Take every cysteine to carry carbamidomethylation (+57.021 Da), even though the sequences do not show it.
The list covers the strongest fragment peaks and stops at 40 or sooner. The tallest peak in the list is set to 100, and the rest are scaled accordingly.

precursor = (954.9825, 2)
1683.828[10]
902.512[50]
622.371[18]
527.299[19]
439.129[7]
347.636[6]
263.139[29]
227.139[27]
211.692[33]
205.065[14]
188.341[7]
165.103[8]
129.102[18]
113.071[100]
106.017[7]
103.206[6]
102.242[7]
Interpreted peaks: y2 +PF 263.139; y8 902.512; b2 +M(ox)G 205.065; b4 +SM(ox) 439.129; int PPGFK 527.299
Sequence: M(ox)GSM(ox)TSGLPLPPGFKLPF (0.60)
Precursor neutral mass: 1907.950 Da

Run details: Sample: Cupriavidus necator H16. Experimental condition: strain: Re2058/pCB113 (derived from H16); material: promoter pull-down eluate from crude protein extract; medium: mineral salts medium with canola oil and urea; treatment: promoter DNA pull-down. Proteins were digested with trypsin. Which instrument? Q Exactive HF. Peaks come from MaxQuant's processed lists, in which most multiply charged fragments are given as 1+.